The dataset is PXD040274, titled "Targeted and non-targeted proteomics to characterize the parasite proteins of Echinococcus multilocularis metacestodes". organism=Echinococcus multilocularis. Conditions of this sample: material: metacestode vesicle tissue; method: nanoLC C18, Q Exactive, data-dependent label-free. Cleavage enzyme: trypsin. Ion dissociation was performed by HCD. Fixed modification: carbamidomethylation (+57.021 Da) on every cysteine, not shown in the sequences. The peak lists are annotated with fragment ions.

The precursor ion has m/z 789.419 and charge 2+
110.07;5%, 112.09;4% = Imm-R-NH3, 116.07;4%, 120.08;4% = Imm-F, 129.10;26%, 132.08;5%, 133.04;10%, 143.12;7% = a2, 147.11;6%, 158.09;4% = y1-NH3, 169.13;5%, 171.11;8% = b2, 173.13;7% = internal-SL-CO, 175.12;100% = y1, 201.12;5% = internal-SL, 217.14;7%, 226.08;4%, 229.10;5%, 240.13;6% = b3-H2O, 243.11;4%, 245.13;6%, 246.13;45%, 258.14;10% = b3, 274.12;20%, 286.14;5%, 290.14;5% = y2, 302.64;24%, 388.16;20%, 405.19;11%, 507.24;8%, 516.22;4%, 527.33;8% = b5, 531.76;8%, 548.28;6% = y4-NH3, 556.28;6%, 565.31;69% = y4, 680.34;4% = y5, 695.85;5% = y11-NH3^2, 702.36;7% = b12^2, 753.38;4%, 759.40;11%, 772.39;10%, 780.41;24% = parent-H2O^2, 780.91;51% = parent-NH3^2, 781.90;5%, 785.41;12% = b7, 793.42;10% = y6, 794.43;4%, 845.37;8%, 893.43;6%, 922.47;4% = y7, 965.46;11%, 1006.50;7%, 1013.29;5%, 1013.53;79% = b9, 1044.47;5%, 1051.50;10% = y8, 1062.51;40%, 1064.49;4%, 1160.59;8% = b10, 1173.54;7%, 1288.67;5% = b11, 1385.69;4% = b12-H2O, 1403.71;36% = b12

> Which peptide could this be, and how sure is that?
1) VASLREELDFKDR (prob. 0.99)

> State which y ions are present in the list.
y1, y2, y4, y5, y6, y7 and y8.